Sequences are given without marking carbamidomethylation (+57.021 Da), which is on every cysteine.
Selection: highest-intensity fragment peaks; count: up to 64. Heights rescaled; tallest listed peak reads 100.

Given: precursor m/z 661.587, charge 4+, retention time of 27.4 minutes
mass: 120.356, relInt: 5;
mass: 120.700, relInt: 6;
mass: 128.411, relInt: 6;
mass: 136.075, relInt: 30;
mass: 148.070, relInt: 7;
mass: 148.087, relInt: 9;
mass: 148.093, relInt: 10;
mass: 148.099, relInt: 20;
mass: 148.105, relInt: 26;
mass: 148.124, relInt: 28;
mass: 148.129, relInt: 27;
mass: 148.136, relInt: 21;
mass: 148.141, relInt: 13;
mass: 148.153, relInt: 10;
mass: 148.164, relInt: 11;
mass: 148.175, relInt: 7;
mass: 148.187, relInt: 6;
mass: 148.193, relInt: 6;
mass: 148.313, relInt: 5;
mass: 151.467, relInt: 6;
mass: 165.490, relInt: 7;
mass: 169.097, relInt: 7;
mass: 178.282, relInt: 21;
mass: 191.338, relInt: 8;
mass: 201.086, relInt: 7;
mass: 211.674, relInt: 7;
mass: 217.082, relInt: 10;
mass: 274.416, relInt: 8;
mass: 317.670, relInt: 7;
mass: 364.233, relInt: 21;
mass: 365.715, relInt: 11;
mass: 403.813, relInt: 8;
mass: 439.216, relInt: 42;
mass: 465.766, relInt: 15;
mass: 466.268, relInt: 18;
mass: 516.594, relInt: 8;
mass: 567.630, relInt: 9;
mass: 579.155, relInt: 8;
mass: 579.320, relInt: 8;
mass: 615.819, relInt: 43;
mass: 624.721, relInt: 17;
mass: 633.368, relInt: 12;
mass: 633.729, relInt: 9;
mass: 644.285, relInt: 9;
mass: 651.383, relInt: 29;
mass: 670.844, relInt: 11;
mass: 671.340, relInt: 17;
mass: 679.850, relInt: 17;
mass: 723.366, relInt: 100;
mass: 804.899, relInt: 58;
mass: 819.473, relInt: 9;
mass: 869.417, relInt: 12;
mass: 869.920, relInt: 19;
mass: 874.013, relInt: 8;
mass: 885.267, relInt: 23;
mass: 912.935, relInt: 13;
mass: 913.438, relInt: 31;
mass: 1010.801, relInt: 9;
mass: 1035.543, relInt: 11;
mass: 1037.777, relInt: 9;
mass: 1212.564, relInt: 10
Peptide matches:
  LLHVSTPASEYSQGQDLFNPQRR, very likely, 90%
Modifications: none
Calculated monoisotopic mass: 2642.3201 Da
Intensity explained: 46%
Bond coverage: 9 of 22
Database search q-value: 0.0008
Measured neutral mass: 2642.319 Da
Assigned peaks:
mass: 120.356, relInt: 5, ann: ?;
mass: 120.700, relInt: 6, ann: ?;
mass: 128.411, relInt: 6, ann: ?;
mass: 136.075, relInt: 30, ann: Imm-Y;
mass: 148.070, relInt: 7, ann: ?;
mass: 148.087, relInt: 9, ann: ?;
mass: 148.093, relInt: 10, ann: ?;
mass: 148.099, relInt: 20, ann: ?;
mass: 148.105, relInt: 26, ann: ?;
mass: 148.124, relInt: 28, ann: ?;
mass: 148.129, relInt: 27, ann: ?;
mass: 148.136, relInt: 21, ann: ?;
mass: 148.141, relInt: 13, ann: ?;
mass: 148.153, relInt: 10, ann: ?;
mass: 148.164, relInt: 11, ann: ?;
mass: 148.175, relInt: 7, ann: ?;
mass: 148.187, relInt: 6, ann: ?;
mass: 148.193, relInt: 6, ann: ?;
mass: 148.313, relInt: 5, ann: ?;
mass: 151.467, relInt: 6, ann: ?;
mass: 165.490, relInt: 7, ann: ?;
mass: 169.097, relInt: 7, ann: internal-PA;
mass: 178.282, relInt: 21, ann: ?;
mass: 191.338, relInt: 8, ann: ?;
mass: 201.086, relInt: 7, ann: ?;
mass: 211.674, relInt: 7, ann: ?;
mass: 217.082, relInt: 10, ann: internal-SE;
mass: 274.416, relInt: 8, ann: ?;
mass: 317.670, relInt: 7, ann: ?;
mass: 364.233, relInt: 21, ann: b3;
mass: 365.715, relInt: 11, ann: b7-H2O(2+);
mass: 403.813, relInt: 8, ann: ?;
mass: 439.216, relInt: 42, ann: ?;
mass: 465.766, relInt: 15, ann: y7(2+);
mass: 466.268, relInt: 18, ann: ?;
mass: 516.594, relInt: 8, ann: ?;
mass: 567.630, relInt: 9, ann: ?;
mass: 579.155, relInt: 8, ann: ?;
mass: 579.320, relInt: 8, ann: ?;
mass: 615.819, relInt: 43, ann: y10(2+);
mass: 624.721, relInt: 17, ann: ?;
mass: 633.368, relInt: 12, ann: b6-H2O;
mass: 633.729, relInt: 9, ann: ?;
mass: 644.285, relInt: 9, ann: ?;
mass: 651.383, relInt: 29, ann: b6;
mass: 670.844, relInt: 11, ann: y11-H2O(2+);
mass: 671.340, relInt: 17, ann: y11-NH3(2+);
mass: 679.850, relInt: 17, ann: y11(2+);
mass: 723.366, relInt: 100, ann: y12(2+);
mass: 804.899, relInt: 58, ann: y13(2+);
mass: 819.473, relInt: 9, ann: b8;
mass: 869.417, relInt: 12, ann: y14(2+);
mass: 869.920, relInt: 19, ann: y14(2+) 13C;
mass: 874.013, relInt: 8, ann: ?;
mass: 885.267, relInt: 23, ann: ?;
mass: 912.935, relInt: 13, ann: y15(2+);
mass: 913.438, relInt: 31, ann: ?;
mass: 1010.801, relInt: 9, ann: ?;
mass: 1035.543, relInt: 11, ann: b10;
mass: 1037.777, relInt: 9, ann: ?;
mass: 1212.564, relInt: 10, ann: ?

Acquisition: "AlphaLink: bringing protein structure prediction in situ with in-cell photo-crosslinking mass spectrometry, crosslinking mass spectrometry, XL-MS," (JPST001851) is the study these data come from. Biological source: Escherichia coli. Sample details: run type: fraction series; strain: K12; material: cells; treatment: photo-leucine labelling and in-cell UV crosslinking; dose: 0.75 mM photo-leucine; time: 22 h growth; medium: M9 minimal medium with 0.2% glucose; extract: membrane fraction, crosslinked peptides enriched by SCX and SEC; fraction: SCX20_SEC6. Proteins were digested with trypsin. The mass spectrometer was Orbitrap Fusion Lumos.